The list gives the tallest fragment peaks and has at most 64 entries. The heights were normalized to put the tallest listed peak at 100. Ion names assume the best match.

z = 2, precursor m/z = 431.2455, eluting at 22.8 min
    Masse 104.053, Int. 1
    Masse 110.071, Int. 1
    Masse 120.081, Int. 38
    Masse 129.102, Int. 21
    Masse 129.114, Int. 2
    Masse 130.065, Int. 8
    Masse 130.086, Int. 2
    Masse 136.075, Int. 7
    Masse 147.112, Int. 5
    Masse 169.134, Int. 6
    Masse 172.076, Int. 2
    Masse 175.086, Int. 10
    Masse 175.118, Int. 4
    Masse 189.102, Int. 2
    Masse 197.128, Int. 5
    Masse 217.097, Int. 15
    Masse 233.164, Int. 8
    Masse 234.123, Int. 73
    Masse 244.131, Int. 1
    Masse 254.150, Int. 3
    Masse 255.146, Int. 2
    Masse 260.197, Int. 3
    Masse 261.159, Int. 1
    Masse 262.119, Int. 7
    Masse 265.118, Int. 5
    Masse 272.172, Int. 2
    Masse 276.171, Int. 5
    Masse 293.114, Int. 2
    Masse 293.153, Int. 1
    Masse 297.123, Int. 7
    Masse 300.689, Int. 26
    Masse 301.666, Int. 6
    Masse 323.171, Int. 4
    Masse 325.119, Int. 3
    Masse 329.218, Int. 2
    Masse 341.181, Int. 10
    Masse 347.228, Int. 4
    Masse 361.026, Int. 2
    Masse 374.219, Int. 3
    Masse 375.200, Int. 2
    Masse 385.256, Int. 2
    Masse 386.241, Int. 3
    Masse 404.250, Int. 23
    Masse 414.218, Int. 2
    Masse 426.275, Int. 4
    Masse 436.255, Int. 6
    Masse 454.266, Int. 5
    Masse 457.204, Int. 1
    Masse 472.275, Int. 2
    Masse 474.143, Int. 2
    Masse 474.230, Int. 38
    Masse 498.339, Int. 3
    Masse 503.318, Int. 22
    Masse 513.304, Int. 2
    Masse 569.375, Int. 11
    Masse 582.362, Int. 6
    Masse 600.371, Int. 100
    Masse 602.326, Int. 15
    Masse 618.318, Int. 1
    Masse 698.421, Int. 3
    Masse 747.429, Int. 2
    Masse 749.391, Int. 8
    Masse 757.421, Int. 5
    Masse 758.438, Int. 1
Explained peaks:
  147.112 y1
  260.197 y2
  347.228 y3
  404.250 y4
  503.318 y5
  600.371 y6
  300.689 y6^2+
  374.219 y7^2+
  262.119 b2
  129.102 y1-18
  130.086 y1-17
  329.218 y3-18
  386.241 y4-18
  582.362 y6-18
  234.123 a2
  169.134 PV-28 internal
  197.128 PV internal
  244.131 VGS internal
  254.150 PVG internal
  341.181 PVGS internal
  454.266 PVGSL internal
  120.081 immonium F
Candidates:
1. NFPVGSLK [99%]
PTMs: none; Molecular formula: C40H64N10O11; Precursor error: +1.0 ppm; Matched intensity: 64%; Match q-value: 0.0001; Protein: Aspartate-semialdehyde dehydrogenase (asd, B2URK5); Residues: 28-35; Precursor neutral mass: 860.476 Da

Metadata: The sample was sourced from Akkermansia muciniphila ATCC BAA-835. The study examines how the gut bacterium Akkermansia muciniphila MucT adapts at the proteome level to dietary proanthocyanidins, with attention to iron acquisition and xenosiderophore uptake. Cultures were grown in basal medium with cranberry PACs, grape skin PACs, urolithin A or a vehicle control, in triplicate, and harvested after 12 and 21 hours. The sample: strain: MucT (ATCC BAA-835); material: cells; medium: basal medium; treatment: vehicle control; time: 21 h. Cleaved with trypsin. Run on Orbitrap Exploris 480, fragmented with HCD.